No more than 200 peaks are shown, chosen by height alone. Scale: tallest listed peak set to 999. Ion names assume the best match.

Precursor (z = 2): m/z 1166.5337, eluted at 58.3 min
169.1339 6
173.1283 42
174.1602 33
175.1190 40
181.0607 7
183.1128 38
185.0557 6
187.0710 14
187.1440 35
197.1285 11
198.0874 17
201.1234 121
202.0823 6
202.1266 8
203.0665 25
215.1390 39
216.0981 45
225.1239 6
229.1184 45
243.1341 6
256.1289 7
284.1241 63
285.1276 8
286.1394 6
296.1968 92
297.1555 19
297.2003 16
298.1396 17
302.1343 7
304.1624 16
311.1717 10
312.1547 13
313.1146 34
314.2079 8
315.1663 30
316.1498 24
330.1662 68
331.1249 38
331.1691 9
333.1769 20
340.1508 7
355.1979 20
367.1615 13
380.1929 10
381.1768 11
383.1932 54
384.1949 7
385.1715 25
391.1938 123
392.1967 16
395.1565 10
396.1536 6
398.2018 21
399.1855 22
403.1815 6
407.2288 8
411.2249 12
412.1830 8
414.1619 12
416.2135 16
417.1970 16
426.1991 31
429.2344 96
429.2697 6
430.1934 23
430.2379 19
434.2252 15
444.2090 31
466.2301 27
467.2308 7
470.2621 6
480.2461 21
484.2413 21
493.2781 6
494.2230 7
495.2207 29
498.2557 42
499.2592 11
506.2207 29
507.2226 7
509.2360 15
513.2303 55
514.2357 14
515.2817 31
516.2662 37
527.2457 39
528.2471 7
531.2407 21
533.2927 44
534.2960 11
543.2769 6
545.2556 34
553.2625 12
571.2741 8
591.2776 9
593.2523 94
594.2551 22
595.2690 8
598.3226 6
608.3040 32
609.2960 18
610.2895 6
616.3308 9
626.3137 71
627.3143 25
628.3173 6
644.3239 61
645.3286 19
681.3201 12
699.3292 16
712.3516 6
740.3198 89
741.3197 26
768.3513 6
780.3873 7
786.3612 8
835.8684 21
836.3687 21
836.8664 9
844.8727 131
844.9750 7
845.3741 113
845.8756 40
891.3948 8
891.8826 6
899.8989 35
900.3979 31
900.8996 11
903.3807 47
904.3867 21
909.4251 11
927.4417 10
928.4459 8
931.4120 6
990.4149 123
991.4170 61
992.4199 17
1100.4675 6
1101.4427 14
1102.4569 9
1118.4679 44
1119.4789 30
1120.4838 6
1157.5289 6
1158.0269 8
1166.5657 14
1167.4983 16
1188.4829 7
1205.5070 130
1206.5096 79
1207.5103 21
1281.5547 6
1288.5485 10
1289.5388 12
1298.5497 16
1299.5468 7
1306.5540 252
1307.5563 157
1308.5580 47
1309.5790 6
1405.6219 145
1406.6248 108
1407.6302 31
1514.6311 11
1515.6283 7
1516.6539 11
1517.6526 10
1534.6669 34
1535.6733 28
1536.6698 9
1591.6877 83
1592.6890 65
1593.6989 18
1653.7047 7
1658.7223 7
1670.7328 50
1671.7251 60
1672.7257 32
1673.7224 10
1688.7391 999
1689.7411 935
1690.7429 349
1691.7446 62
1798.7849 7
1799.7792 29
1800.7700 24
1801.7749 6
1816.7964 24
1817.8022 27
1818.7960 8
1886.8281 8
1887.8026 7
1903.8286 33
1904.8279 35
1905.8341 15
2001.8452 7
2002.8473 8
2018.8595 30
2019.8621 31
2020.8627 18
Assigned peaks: 175.1190 y1 +R | 304.1624 y2 +E | 391.1938 y3 +S | 506.2207 y4 +D | 593.2523 y5 +S | 740.3198 y6 +F | 903.3807 y7 +Y | 990.4149 y8 +S | 1118.4679 y9 +Q | 1205.5070 y10 +S | 1306.5540 y11 +T | 1405.6219 y12 +V | 1534.6669 y13 +E | 1591.6877 y14 +G | 1688.7391 y15 +P | 844.8727 y15²⁺ | 1816.7964 y16 +Q | 1903.8286 y17 +S | 2018.8595 y18 +D | 201.1234 b2 +VT | 314.2079 b3 +I | 429.2344 b4 +D | 516.2662 b5 +S | 644.3239 b6 +Q | 927.4417 b9 +PGE | 1100.4675 y9-H2O | 1101.4427 y9-NH3 | 1188.4829 y10-NH3 | 1288.5485 y11-H2O | 1289.5388 y11-NH3 | 1516.6539 y13-H2O | 1670.7328 y15-H2O | 1671.7251 y15-NH3 | 835.8684 y15-H2O²⁺ | 1798.7849 y16-H2O | 1799.7792 y16-NH3 | 899.8989 y16-H2O²⁺ | 2001.8452 y18-NH3 | 183.1128 b2-H2O | 296.1968 b3-H2O | 411.2249 b4-H2O | 498.2557 b5-H2O | 626.3137 b6-H2O | 780.3873 b8-H2O | 909.4251 b9-H2O | 173.1283 a2 | 616.3308 a6 | 1157.5289 parent-H2O²⁺ | 185.0557 DS-H2O internal | 187.0710 GE internal | 187.1440 TI-CO internal | 197.1285 TI-H2O internal | 198.0874 SQ-H2O internal | 203.0665 DS internal | 215.1390 TI internal | 216.0981 SQ internal | 229.1184 ID internal | 284.1241 PGE internal | 286.1394 GEV internal | 298.1396 IDS-H2O internal | 312.1547 TID-H2O internal | 313.1146 DSQ-H2O internal | 316.1498 IDS internal | 330.1662 TID internal | 331.1249 DSQ internal | 383.1932 PGEV internal | 412.1830 QPGE internal | 416.2135 VTSQ internal | 417.1970 TIDS internal | 444.2090 IDSQ internal | 484.2413 PGEVT internal | 571.2741 PGEVTS internal | 202.1266 b2 13C | 285.1276 PGE internal 13C | 297.2003 b3-H2O 13C | 331.1691 TID internal 13C | 384.1949 PGEV internal 13C | 392.1967 y3 13C | 430.2379 b4 13C | 499.2592 b5-H2O 13C | 507.2226 y4 13C | 594.2551 y5 13C | 627.3143 b6-H2O 13C | 628.3173 b6-H2O 13C2 | 645.3286 b6 13C | 741.3197 y6 13C | 836.3687 y15-H2O²⁺ 13C | 836.8664 y15-H2O²⁺ 13C2 | 845.3741 y15²⁺ 13C | 845.8756 y15²⁺ 13C2 | 900.3979 y16-H2O²⁺ 13C | 900.8996 y16-H2O²⁺ 13C2 | 904.3867 y7 13C | 928.4459 b9 13C | 991.4170 y8 13C | 992.4199 y8 13C2 | 1119.4789 y9 13C | 1120.4838 y9 13C2 | 1158.0269 parent-H2O²⁺ 13C | 1206.5096 y10 13C | 1207.5103 y10 13C2 | 1307.5563 y11 13C | 1308.5580 y11 13C2 | 1406.6248 y12 13C | 1407.6302 y12 13C2 | 1517.6526 y13-H2O 13C | 1535.6733 y13 13C | 1536.6698 y13 13C2 | 1592.6890 y14 13C | 1593.6989 y14 13C2 | 1672.7257 y15-NH3 13C | 1673.7224 y15-NH3 13C2 | 1689.7411 y15 13C | 1690.7429 y15 13C2 | 1691.7446 y15 13C3 | 1800.7700 y16-NH3 13C | 1801.7749 y16-NH3 13C2 | 1817.8022 y16 13C | 1818.7960 y16 13C2 | 1904.8279 y17 13C | 1905.8341 y17 13C2 | 2002.8473 y18-NH3 13C | 2019.8621 y18 13C | 2020.8627 y18 13C2
Likeliest peptide: VTIDSQPGEVTSQSYFSDSER
Estimated probability: 99%
Other contenders: none
Mods: none | Bonds covered: 19 of 20 | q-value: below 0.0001 | Measured neutral mass: 2331.053 Da

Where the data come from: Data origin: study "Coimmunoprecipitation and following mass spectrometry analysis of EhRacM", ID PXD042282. The sample analysed here came from Entamoeba histolytica HM-1:IMSS. Sample conditions: strain: HM-1:IMSS; material: trophozoites; genotype: HA-EhRacM overexpression; treatment: DSP crosslinking; medium: BIS medium; extract: anti-HA co-immunoprecipitation eluate. Digestion enzyme: trypsin. The instrument in this experiment was Orbitrap Fusion Lumos.